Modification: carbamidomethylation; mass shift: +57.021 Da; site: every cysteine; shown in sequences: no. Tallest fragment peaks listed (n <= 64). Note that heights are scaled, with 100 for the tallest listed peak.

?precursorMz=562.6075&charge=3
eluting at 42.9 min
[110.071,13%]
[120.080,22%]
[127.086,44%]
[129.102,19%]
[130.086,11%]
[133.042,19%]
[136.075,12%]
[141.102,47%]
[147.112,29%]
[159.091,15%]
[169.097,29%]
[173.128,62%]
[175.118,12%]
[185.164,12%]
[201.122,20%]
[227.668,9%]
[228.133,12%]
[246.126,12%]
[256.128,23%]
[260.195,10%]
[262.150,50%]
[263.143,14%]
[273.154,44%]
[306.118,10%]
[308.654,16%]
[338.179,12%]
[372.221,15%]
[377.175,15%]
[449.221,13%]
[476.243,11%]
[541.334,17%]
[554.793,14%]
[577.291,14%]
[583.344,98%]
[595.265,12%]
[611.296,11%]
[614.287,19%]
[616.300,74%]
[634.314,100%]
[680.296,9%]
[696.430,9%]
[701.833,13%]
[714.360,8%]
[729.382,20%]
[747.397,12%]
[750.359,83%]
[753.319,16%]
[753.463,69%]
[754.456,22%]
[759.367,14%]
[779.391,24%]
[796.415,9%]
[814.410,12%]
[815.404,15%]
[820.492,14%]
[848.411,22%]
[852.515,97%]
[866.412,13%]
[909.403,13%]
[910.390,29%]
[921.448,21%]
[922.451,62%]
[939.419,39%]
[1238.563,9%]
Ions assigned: 133.042: C(cam) immonium, 141.102: a2, 169.097: b2, 175.118: y1, 262.150: y2, 308.654: y6-H2O++, 377.175: y3, 476.243: y4, 577.291: y5, 616.300: y6-H2O, 634.314: y6, 701.833: y13-H2O++, 729.382: y7-H2O, 747.397: y7, 750.359: y14-H2O++, 759.367: y14++, 779.391: b8, 939.419: b9
Call: APPPSLTDCIGTVDSR
Est. probability: 0.99
Modified residues: only the fixed ones; Calculated mass: 1684.8090 Da; Precursor error: -5.0 ppm; Intensity explained: 36%; Cleavages seen: 9 of 15; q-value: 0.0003; Protein: Charged multivesicular body protein 5 (CHMP5, Q9NZZ3); Position in protein: 12-27; Neutral mass: 1684.801 Da; Residues the ladder does not order: A1-P2, P3-D8

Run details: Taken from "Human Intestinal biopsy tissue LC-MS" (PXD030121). Biological source: Homo sapiens. Sample details: material: colon biopsy tissue; clinical group: severe ulcerative colitis; treatment: none (no infliximab history). The peptides come from proteins digested with trypsin. MS instrument: Orbitrap Exploris 480 | fragmentation: HCD.